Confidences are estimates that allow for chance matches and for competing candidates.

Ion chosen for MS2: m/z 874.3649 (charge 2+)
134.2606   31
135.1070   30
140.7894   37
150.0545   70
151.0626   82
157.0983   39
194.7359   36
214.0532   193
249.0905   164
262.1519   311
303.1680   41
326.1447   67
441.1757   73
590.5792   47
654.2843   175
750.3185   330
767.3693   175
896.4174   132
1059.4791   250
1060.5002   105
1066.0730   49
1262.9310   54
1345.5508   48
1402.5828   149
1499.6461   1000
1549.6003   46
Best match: TM[Oxidation]PGGNDYELYNDSR (prob. 0.99)
Molecular formula: C72H106N20O29S; Precursor error: -0.2 ppm; Intensity explained: 77%; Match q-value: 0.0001; Protein match: Phosphomannomutase (LOC113508098, A0A7E5X131); Taxon: Trichoplusia ni; Measured neutral mass: 1746.715 Da; Order not shown by the fragments: T1-M2, G5-D7, Y11-D13, S14-R15
What each peak is: 262.15 (y2); 654.28 (y5); 767.37 (y6); 896.42 (y7); 1059.48 (y8); 1345.55 (y11); 1402.58 (y12); 1499.65 (y13); 750.32 (y13++); 249.09 (b2); 326.14 (internal PGGN); 441.18 (internal PGGND)

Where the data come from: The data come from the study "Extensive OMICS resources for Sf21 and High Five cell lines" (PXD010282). Species listed for the study: Spodoptera frugiperda and Trichoplusia ni. Recorded for this sample: strain: High Five; material: cells; extract: tryptic peptides, high pH reversed-phase prefractionated; method: MaxQuant Andromeda peak list, HCD FTMS. The proteins underwent trypsin digestion. These are deconvoluted peaks, so an ion of higher charge, the precursor included, can appear at its 1+ m/z.